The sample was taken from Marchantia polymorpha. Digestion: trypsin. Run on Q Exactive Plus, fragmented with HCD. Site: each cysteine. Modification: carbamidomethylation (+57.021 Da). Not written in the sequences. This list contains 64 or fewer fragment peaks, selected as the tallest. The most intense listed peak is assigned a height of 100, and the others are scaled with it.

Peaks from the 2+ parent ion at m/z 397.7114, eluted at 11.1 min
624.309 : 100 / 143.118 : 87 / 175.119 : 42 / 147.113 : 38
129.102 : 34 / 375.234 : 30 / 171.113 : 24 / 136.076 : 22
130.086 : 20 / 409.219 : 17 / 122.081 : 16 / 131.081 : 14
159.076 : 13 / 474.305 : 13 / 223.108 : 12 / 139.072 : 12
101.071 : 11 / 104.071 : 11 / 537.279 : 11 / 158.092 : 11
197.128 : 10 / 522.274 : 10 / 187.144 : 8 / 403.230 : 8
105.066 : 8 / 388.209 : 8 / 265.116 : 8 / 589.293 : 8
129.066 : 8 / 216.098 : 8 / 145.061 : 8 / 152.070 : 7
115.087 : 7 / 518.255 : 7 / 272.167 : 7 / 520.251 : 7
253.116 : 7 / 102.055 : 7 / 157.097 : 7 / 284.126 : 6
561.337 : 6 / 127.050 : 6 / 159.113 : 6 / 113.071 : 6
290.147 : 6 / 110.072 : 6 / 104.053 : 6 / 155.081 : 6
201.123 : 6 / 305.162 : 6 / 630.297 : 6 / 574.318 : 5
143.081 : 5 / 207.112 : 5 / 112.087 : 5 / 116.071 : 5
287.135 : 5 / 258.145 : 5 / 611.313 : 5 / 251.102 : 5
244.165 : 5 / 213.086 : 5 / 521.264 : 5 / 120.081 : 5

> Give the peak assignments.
{"y5": 624.31, "a2": 143.12, "y1": 175.12, "b2": 171.11, "Y immonium": 136.08, "y3": 409.22, "Q immonium": 101.07, "y4": 537.28, "y1-NH3": 158.09, "y4-NH3": 520.25, "R-NH3 immonium": 112.09, "int SQA": 287.14, "b3": 258.15}

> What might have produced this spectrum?
AVSQAYR
Estimated confidence: 90%

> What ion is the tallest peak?
m/z 624.309: y5, the last 5 residues (SQAYR), charge 1+.